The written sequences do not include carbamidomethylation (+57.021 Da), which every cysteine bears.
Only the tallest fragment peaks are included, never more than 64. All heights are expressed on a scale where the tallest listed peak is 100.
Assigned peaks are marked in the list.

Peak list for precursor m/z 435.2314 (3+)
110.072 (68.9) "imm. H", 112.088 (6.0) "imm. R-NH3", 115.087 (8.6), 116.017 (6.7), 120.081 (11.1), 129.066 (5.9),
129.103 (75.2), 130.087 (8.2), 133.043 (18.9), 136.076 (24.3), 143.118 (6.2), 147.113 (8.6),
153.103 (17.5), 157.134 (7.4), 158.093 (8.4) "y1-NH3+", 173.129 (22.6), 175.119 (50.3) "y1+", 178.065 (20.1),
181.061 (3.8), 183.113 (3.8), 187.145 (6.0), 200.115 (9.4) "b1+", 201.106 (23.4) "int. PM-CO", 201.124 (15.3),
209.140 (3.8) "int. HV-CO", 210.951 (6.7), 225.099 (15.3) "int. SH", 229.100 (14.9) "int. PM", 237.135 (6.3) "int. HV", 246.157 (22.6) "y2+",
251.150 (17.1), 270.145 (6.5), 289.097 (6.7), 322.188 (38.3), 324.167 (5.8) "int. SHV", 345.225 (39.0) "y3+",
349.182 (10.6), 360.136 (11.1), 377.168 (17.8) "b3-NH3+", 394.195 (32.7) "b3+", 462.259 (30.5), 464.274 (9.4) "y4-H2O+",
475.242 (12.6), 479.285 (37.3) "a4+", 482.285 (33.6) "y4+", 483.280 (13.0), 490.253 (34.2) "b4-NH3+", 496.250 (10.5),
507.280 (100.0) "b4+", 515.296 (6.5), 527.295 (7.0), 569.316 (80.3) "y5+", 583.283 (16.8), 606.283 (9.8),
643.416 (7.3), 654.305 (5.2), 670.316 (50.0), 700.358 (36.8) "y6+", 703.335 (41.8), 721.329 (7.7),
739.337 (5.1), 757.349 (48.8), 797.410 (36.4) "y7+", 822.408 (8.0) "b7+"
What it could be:
1) [Carbamyl]-RHGIPMSHVAR, 99%
Modified residues: carbamylation on the N-terminus
Calculated mass: 1302.6728 Da
Intensity explained: 52%
Backbone bonds with an ion: 9 of 10
Protein: Low molecular weight phosphotyrosine protein phosphatase (ACP1, P24666)
Residues the ladder does not order: H2-G3

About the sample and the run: The sample was taken from Homo sapiens. Sample details: strain: HEK293T; material: cells; method: Q Exactive, data-dependent MS/MS. Digestion was done with trypsin. Fragmentation was done with HCD.